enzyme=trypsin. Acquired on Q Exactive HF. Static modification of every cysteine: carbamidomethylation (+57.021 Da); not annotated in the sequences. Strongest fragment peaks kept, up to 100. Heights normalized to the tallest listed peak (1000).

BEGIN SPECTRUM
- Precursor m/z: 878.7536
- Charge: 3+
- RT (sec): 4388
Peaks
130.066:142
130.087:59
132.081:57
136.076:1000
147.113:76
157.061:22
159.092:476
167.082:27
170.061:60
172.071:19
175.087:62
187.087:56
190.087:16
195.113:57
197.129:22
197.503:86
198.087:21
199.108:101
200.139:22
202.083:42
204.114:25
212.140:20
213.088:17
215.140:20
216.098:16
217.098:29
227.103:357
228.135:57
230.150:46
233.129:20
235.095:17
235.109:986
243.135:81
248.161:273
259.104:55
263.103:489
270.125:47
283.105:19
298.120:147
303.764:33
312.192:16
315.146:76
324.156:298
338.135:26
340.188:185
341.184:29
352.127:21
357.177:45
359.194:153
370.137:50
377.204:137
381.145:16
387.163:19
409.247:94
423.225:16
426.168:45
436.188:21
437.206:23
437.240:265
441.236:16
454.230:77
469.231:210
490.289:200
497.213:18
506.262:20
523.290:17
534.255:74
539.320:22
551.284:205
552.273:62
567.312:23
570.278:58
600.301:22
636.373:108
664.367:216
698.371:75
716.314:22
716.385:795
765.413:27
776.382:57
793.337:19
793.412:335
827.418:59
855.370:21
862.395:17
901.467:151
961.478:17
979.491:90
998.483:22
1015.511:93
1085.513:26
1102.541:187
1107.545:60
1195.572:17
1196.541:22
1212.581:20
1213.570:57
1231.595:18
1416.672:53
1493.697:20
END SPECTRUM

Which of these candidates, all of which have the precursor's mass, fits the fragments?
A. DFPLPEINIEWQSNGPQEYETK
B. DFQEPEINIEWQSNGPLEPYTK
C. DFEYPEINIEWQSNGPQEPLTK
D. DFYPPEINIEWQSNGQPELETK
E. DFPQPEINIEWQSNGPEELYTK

Choice D, DFYPPEINIEWQSNGQPELETK.

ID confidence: 99%
Peaks accounted for: 147.113 y1; 248.161 y2; 377.204 y3; 490.289 y4; 716.385 y6; 901.467 y8; 1015.511 y9; 1102.541 y10; 1416.672 y12; 263.103 b2; 426.168 b3; 862.395 b7; 130.087 y1-NH3; 230.150 y2-H2O; 359.194 y3-H2O; 698.371 y6-H2O; 827.418 y7-NH3; 998.483 y9-NH3; 1085.513 y10-NH3; 1212.581 y11-H2O; 1213.570 y11-NH3; 235.109 a2; 172.071 internal-NG; 195.113 internal-PP; 198.087 internal-QS-H2O; 199.108 internal-PE-CO; 200.139 internal-IN-CO; 202.083 internal-SN; 215.140 internal-EI-CO; 216.098 internal-QS; 227.103 internal-PE; 228.135 internal-IN; 243.135 internal-EI; 259.104 internal-SNG; 315.146 internal-WQ; 324.156 internal-PPE; 340.188 internal-PEI; 357.177 internal-EIN; 387.163 internal-QSNG; 437.240 internal-PPEI; 454.230 internal-PEIN; 469.231 internal-PELE; 551.284 internal-PPEIN; 567.312 internal-PEINI; 570.278 internal-PELET; 664.367 internal-PPEINI; 136.076 immonium Y; 159.092 immonium W